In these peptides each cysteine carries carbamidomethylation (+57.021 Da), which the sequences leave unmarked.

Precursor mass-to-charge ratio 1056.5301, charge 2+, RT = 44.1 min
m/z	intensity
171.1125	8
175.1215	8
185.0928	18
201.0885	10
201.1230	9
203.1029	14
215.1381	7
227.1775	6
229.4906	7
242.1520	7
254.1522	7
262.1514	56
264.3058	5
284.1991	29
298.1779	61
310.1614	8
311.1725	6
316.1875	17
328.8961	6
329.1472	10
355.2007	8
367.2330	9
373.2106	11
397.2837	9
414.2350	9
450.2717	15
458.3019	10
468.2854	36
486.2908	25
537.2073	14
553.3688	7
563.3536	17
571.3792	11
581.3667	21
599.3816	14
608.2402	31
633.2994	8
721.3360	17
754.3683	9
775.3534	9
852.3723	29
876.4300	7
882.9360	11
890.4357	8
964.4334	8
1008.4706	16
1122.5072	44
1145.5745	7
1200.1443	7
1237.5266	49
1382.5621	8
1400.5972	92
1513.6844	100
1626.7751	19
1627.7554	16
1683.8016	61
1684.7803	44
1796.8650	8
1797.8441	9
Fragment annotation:
* 175.12 = y1 +R
* 262.15 = y2 +S
* 537.21 = y4 +CD
* 608.24 = y5 +A
* 721.34 = y6 +L
* 852.37 = y7 +M
* 1008.47 = y9 +GV
* 1122.51 = y10 +N
* 1237.53 = y11 +D
* 1400.60 = y12 +Y
* 1513.68 = y13 +I
* 1626.78 = y14 +I
* 1683.80 = y15 +G
* 1796.87 = y16 +I
* 203.10 = b2 +TT
* 316.19 = b3 +I
* 486.29 = b5 +IG
* 599.38 = b6 +I
* 1382.56 = y12-H2O
* 890.44 = y16-NH3²⁺
* 185.09 = b2-H2O
* 298.18 = b3-H2O
* 468.29 = b5-H2O
* 581.37 = b6-H2O
* 458.30 = a5
* 571.38 = a6
* 171.11 = int. IG
* 215.14 = int. TI
* 227.18 = int. II
* 284.20 = int. IIG
* 397.28 = int. IIGI
Potential peptides:
1. TTIIGIIYDNGVMLACDSR [confident]
Formula: C90H150N24O30S2 | Mass error: +3.1 ppm | Intensity explained: 75% | Bond coverage: 15 of 18 | Precursor neutral mass: 2111.046 Da | Specificity: one end was not made by the enzyme | Order not fixed by the main ion series: G11-V12, C16-D17

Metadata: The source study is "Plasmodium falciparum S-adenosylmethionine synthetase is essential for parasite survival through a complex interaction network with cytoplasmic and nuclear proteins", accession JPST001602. Experimental condition: organism: Plasmodium falciparum; strain: NF54; extract: streptavidin pull-down of biotinylated proteins; method: nanoLC-MS/MS Orbitrap Exploris 480 DDA positive mode. Proteins were proteolysed with trypsin. Fragmentation: HCD.